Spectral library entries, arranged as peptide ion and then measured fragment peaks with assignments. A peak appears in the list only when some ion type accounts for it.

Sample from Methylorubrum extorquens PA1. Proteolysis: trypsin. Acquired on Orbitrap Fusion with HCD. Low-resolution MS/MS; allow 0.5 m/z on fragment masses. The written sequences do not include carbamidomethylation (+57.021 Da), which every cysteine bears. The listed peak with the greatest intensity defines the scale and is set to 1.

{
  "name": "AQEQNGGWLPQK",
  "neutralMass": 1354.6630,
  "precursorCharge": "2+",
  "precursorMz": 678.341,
  "MZ": [129.12,147.06,159.21,183.12,200.08,257.24,258.19,275.10,329.09,354.15,355.17,372.21,373.14,457.25,485.40,486.25,728.39,785.48,899.54,1156.67],
  "height": [0.118,0.093,0.043,0.218,0.313,0.044,0.092,0.042,0.124,0.046,0.060,1.000,0.271,0.048,0.174,0.059,0.043,0.121,0.072,0.062],
  "annotation": ["y(1)-H2O","y(1)","immonium W","b(2)-NH3","b(2)","y(2)-H2O","y(2)-NH3","y(2)","b(3)","y(3)-H2O","y(3)-NH3","y(3)","y(3) M+1","b(4)","y(4)","y(4) M+1","y(6)","y(7)","y(8)","y(10)"]
}
Conf.: secure

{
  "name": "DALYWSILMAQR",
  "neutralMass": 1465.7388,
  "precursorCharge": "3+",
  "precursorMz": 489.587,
  "MZ": [136.18,175.09,187.06,286.19,300.08,303.16,369.04,374.23,375.29,463.30,505.24,506.27,618.36,619.29,649.46,731.50,732.39,736.43,818.59],
  "height": [0.160,0.180,0.185,0.058,0.176,0.075,0.171,0.535,0.071,0.103,1.000,0.117,0.789,0.233,0.071,0.135,0.051,0.056,0.295],
  "annotation": ["immonium Y","y(1)","b(2)","y(2)-NH3","b(3)","y(2)","b(6)++","y(3)","y(3) M+1","b(4)","y(4)","y(4) M+1","y(5)","y(5) M+1","b(5)","y(6)","y(6) M+1","b(6)","y(7)"]
}
Conf.: secure